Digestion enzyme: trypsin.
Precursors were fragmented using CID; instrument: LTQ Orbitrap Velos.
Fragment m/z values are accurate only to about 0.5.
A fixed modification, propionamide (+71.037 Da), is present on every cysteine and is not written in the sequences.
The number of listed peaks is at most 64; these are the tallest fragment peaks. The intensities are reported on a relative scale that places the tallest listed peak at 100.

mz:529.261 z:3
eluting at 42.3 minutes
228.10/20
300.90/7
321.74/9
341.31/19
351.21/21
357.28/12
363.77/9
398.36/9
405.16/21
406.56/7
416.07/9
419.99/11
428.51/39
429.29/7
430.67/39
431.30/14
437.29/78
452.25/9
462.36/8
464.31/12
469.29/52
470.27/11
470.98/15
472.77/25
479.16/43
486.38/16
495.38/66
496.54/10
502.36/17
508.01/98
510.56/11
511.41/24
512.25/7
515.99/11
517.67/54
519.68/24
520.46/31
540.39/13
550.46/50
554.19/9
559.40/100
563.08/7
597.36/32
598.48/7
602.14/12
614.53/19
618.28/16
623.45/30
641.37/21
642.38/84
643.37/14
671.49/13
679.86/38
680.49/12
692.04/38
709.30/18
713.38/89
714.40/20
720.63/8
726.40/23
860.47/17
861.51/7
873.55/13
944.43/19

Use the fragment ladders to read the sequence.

With a charge of 3+, the precursor at m/z 529.261 amounts to 1584.761 Da as a neutral molecule.

y series, reading in from the C-terminus, initial value water plus a proton (19.018):
y 351.21: +332.19 = an open gap
y 479.16: +127.95 = K/Q
y 642.38: +163.22 = Y
y 713.38: +71.00 = A
y 860.47: +147.09 = maybe F, or M(+15.99)
Final y -> MH+: 725.30 = an open gap

From a start of one proton (1.007), the b ions read from the N-terminal end:
b2 228.10: +227.09 = a gap consistent with A + R, or K/Q + V, or L/I + N
b3 341.31: +113.21 = L/I
b4 469.29: +127.98 = K/Q
b5 597.36: +128.07 = K/Q
b6 726.40: +129.04 = E
b7 873.55: +147.15 = maybe F, or M(+15.99)
b8 944.43: +70.88 = A

The steps fix (227.09 Da)L(K/Q)(K/Q)E(147.15 Da)AY(K/Q)(332.19 Da), where a mass stands for residues that they leave open. Read L as L or I.

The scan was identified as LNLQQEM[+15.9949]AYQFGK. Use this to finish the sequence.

227.09 = LN (calculated 227.127)
147.15 = M[+15.9949] (calculated 147.035)
332.19 = FGK (calculated 332.185)
The peptide's calculated mass is 1584.761 Da.

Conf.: near certain, 99%
Labelled peaks: y9++ 559.40; y6 713.38; y5 642.38; b7++ 437.29; y8++ 495.38; b4 469.29; y4 479.16; b7-H2O++ 428.51; y7++ 430.67; y11++ 679.86; b11++ 692.04; b5 597.36; y10++ 623.45; b8++ 472.77; b6 726.40; y3 351.21; y6 iso1 714.40; b2 228.10; b8 944.43; b3 341.31; y7 860.47; b10++ 618.28; y5 iso1 643.37; b7 873.55; y6++ 357.28; b4 iso1 470.27; b9++ 554.19; y5++ 321.74; b6++ 363.77; b4-NH3 452.25; b12++ 720.63; y4-NH3 462.36; b5 iso1 598.48; y7 iso1 861.51